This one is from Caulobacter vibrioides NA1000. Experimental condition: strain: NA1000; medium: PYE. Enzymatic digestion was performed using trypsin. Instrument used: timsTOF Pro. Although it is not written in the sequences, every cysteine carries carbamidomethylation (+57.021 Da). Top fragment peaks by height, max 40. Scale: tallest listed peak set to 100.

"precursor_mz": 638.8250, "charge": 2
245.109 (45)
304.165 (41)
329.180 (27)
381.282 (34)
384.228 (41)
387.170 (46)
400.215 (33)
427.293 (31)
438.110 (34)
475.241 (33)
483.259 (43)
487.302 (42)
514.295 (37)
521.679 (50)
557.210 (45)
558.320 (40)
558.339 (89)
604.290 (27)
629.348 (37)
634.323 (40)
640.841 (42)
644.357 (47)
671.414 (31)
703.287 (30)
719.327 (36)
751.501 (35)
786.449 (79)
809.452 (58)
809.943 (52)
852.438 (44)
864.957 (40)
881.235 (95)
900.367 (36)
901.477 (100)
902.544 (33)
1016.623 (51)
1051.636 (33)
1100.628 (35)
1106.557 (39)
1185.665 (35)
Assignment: FDLDDLAAQLR
Probability: 99%
Modified residues: none
Formula: C56H89N15O19
Monoisotopic mass: 1275.6459 Da
Precursor error: -8.2 ppm
Explained intensity: 22%
Cleavages seen: 4 of 10
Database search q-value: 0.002
Order not shown by the fragments: F1-L3, D5-L6, A8-R11
Matched peaks: 384.228 is int LAAQ; 487.302 is y4; 558.339 is y5; 719.327 is b6; 786.449 is y7; 901.477 is y8